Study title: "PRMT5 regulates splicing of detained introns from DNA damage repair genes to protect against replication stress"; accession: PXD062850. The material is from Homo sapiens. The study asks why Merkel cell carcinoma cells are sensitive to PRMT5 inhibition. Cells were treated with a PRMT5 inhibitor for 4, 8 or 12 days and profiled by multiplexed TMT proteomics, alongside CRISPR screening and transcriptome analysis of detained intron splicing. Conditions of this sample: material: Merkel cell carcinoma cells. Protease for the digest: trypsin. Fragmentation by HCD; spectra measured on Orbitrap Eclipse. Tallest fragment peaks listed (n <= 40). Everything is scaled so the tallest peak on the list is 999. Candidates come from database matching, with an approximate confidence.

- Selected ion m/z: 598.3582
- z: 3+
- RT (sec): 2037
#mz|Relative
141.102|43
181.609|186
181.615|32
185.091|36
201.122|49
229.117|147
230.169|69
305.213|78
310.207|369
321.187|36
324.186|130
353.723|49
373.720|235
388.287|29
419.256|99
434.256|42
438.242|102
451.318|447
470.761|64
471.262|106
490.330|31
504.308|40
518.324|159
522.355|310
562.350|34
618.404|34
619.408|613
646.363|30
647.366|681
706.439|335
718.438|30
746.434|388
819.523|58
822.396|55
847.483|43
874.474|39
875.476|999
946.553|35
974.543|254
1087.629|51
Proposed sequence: (+304.21)-NVEVEVLSPAK(+304.21) - confident, 99%
PTMs: a TMTpro tag on the N-terminus and a TMTpro tag on K11
Chemical formula: C68[13C]14H139N15[15N]4O24
Mass error: -3.6 ppm
Protein match: Zinc finger protein 518B (ZNF518B, Q9C0D4)
Species: Homo sapiens
Observed mass: 1792.053 Da
Ion assignments: 875.48 [b5]; 647.37 [b3]; 619.41 [y3]; 451.32 [y1]; 746.43 [b4]; 310.21 [y3^2]; 706.44 [y4]; 522.36 [y2]; 974.54 [b6]; 518.32 [b2]; 229.12 [int. VE]; 419.26 [b1]; 305.21 [whole tag]; 819.52 [y5]; 1087.63 [b7]; 353.72 [y4^2]; 201.12 [int. LS]; 847.48 [a5]; 185.09 [int. SP]; 946.55 [a6]; 490.33 [a2]; 718.44 [a4]